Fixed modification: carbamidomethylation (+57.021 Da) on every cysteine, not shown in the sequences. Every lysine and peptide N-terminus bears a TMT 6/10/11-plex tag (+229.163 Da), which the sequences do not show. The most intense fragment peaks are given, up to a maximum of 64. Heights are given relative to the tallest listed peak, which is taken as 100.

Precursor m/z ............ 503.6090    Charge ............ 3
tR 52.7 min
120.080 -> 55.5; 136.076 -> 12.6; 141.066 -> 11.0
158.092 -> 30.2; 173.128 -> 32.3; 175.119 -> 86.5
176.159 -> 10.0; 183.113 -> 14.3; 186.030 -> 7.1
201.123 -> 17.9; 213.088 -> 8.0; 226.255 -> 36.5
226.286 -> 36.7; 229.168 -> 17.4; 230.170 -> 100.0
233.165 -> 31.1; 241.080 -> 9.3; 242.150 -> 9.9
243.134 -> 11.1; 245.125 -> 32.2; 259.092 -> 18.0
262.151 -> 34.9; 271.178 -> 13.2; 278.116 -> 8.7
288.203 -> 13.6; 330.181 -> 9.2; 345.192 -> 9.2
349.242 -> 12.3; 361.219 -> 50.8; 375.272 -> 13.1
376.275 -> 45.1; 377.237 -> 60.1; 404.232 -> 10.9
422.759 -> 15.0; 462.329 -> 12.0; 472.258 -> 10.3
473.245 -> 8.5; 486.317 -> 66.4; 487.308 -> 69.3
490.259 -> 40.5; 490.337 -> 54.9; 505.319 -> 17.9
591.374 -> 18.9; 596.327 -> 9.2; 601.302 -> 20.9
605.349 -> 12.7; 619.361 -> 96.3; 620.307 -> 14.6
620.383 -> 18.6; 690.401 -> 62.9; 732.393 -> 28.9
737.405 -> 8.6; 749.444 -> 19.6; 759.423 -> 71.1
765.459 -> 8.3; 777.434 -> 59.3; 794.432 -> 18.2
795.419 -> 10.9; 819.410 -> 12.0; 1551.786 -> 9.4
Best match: FLEASLEEVSR (0.99)
PTMs: only the fixed ones; Theoretical neutral mass: 1507.8085 Da; Precursor mass error: -2.2 ppm; Intensity explained: 61%; Cleavages seen: 8 of 10; Protein: Helicase SRCAP (SRCAP, Q6ZRS2); Location: 2319-2329; Organism: Homo sapiens; Observed mass: 1507.805 Da; Order taken from the database: L2-E3, L6-E7
Fragment matches:
120.080 -> 55.5 imm. F; 136.076 -> 12.6 ?; 141.066 -> 11.0 ?
158.092 -> 30.2 y1-NH3; 173.128 -> 32.3 internal SL-CO; 175.119 -> 86.5 y1
176.159 -> 10.0 ?; 183.113 -> 14.3 internal SL-H2O; 186.030 -> 7.1 ?
201.123 -> 17.9 internal SL; 213.088 -> 8.0 ?; 226.255 -> 36.5 ?
226.286 -> 36.7 ?; 229.168 -> 17.4 ?; 230.170 -> 100.0 cleaved tag
233.165 -> 31.1 ?; 241.080 -> 9.3 internal EE-H2O; 242.150 -> 9.9 ?
243.134 -> 11.1 internal LE; 245.125 -> 32.2 y2-NH3; 259.092 -> 18.0 internal EE
262.151 -> 34.9 y2; 271.178 -> 13.2 ?; 278.116 -> 8.7 ?
288.203 -> 13.6 ?; 330.181 -> 9.2 ?; 345.192 -> 9.2 ?
349.242 -> 12.3 a1; 361.219 -> 50.8 y3; 375.272 -> 13.1 ?
376.275 -> 45.1 ?; 377.237 -> 60.1 b1; 404.232 -> 10.9 ?
422.759 -> 15.0 ?; 462.329 -> 12.0 a2; 472.258 -> 10.3 y4-H2O
473.245 -> 8.5 ?; 486.317 -> 66.4 ?; 487.308 -> 69.3 ?
490.259 -> 40.5 y4; 490.337 -> 54.9 ?; 505.319 -> 17.9 ?
591.374 -> 18.9 a3; 596.327 -> 9.2 ?; 601.302 -> 20.9 y5-H2O
605.349 -> 12.7 ?; 619.361 -> 96.3 b3; 620.307 -> 14.6 ?
620.383 -> 18.6 ?; 690.401 -> 62.9 b4; 732.393 -> 28.9 y6
737.405 -> 8.6 ?; 749.444 -> 19.6 a5; 759.423 -> 71.1 b5-H2O
765.459 -> 8.3 ?; 777.434 -> 59.3 b5; 794.432 -> 18.2 ?
795.419 -> 10.9 ?; 819.410 -> 12.0 y7; 1551.786 -> 9.4 ?

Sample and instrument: Sample: Homo sapiens. The protein sample was treated with trypsin for digestion. The instrument was Orbitrap Fusion, and the fragmentation method was HCD.